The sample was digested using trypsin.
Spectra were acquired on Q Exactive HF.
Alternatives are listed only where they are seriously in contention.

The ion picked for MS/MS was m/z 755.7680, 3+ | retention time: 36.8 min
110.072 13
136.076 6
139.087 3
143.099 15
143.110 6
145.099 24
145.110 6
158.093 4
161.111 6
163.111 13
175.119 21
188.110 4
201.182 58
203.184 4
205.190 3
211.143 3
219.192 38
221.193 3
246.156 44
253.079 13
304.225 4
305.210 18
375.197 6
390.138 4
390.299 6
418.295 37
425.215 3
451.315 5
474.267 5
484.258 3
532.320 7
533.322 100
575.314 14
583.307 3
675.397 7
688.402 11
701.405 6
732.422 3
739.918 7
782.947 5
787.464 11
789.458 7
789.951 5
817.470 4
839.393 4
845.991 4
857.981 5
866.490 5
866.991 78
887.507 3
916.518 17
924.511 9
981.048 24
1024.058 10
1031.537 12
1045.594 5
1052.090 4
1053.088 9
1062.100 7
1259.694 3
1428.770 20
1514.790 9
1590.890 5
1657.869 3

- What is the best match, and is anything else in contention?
  [iTRAQ8plex]-IDPATK[iTRAQ8plex]DEVITVEAR, probability 99%

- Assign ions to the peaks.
  175.119 (y1) | 246.156 (y2) | 375.197 (y3) | 474.267 (y4) | 575.314 (y5) | 688.402 (y6) | 787.464 (y7) | 916.518 (y8) | 1031.537 (y9) | 732.422 (y10 2+) | 782.947 (y11 2+) | 866.991 (y13 2+) | 924.511 (y14 2+) | 418.295 (b1) | 533.322 (b2) | 701.405 (b4) | 675.397 (b7 2+) | 739.918 (b8 2+) | 789.458 (b9 2+) | 845.991 (b10 2+) | 158.093 (y1-NH3) | 857.981 (y13-H2O 2+) | 887.507 (b11-H2O 2+) | 390.299 (a1) | 817.470 (int PATK[iTRAQ8plex]D) | 305.210 (intact tag)